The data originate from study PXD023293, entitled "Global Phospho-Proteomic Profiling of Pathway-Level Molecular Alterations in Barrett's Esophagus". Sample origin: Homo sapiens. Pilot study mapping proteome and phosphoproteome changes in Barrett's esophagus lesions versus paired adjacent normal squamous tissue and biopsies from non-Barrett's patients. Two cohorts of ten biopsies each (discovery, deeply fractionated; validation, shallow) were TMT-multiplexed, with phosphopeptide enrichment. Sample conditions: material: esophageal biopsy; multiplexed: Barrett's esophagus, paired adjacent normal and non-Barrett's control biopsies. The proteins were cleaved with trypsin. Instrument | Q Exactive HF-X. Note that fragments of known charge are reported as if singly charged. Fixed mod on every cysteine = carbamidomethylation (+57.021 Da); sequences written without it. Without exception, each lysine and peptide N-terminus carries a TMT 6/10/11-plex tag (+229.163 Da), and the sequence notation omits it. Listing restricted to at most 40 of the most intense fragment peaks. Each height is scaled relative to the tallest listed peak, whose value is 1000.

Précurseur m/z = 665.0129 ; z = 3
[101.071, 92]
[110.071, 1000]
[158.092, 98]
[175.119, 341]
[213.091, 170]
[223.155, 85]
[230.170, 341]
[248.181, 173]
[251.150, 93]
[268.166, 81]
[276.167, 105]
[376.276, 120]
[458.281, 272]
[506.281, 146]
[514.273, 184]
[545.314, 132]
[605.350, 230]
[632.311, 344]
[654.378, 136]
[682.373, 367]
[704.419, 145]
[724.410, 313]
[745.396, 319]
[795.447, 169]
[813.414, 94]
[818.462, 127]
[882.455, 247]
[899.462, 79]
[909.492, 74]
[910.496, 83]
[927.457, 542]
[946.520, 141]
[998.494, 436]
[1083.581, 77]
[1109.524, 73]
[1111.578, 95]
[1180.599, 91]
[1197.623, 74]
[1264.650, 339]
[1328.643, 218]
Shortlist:
- LN[Deamidated]SHMNALHLGSQANR (98%)
Mods: deamidation on N2
Formula: C80[13C]4H138N27[15N]O26S
Error: +0.3 ppm
Explained intensity: 63%
Backbone bonds with an ion: 10 of 15
Protein's organism: Homo sapiens
Order not shown by the fragments: L1-N2, G11-N15
Fragment assignments: {"101.071": "Imm-Q", "110.071": "Imm-H", "158.092": "y1-NH3+", "175.119": "y1+", "223.155": "internal-LH-CO", "230.170": "whole tag", "251.150": "internal-LH", "458.281": "b2+", "545.314": "b3+", "632.311": "y6+", "654.378": "a4+", "682.373": "b4+", "745.396": "y7+", "813.414": "b5+", "882.455": "y8+", "899.462": "a6+", "927.457": "b6+", "998.494": "b7+", "1083.581": "a8+", "1111.578": "b8+"}